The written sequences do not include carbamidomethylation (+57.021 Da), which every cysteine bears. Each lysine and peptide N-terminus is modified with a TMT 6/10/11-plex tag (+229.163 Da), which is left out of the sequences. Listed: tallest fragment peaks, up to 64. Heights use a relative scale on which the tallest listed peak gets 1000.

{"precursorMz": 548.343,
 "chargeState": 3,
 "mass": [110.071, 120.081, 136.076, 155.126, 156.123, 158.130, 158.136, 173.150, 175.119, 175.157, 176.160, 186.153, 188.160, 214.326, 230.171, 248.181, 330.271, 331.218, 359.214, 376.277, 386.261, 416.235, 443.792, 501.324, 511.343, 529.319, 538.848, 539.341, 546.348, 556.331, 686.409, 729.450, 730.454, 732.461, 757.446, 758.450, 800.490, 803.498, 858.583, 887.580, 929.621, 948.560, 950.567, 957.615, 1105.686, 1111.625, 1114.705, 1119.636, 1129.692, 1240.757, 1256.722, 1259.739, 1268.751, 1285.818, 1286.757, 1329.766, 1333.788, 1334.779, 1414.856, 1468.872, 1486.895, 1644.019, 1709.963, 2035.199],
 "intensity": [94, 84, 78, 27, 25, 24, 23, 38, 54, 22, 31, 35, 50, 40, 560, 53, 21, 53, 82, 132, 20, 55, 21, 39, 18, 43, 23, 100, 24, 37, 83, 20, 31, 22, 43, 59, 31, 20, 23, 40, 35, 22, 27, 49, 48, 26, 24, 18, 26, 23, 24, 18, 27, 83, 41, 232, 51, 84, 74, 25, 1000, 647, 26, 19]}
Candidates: {"EGLKAFYK": "99%"}
Elemental formula: C70[13C]12H130N13[15N]3O18 | Backbone bonds with an ion: 7 of 7
Fragment ions:
120.081 Imm-F
136.076 Imm-Y
230.171 tag ion
331.218 a1
359.214 b1
376.277 y1
416.235 b2
443.792 b4 2+
501.324 a3
529.319 b3
539.341 y2
686.409 y3
757.446 y4
929.621 a5
957.615 b5
1114.705 y5

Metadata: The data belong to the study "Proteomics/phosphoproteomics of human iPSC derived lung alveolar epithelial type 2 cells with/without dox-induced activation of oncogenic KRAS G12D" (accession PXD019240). The sample material stems from Homo sapiens. The protease here was trypsin. Spectrometer: Q Exactive HF-X. Fragments with a clear isotope pattern were recalculated as singly charged ions.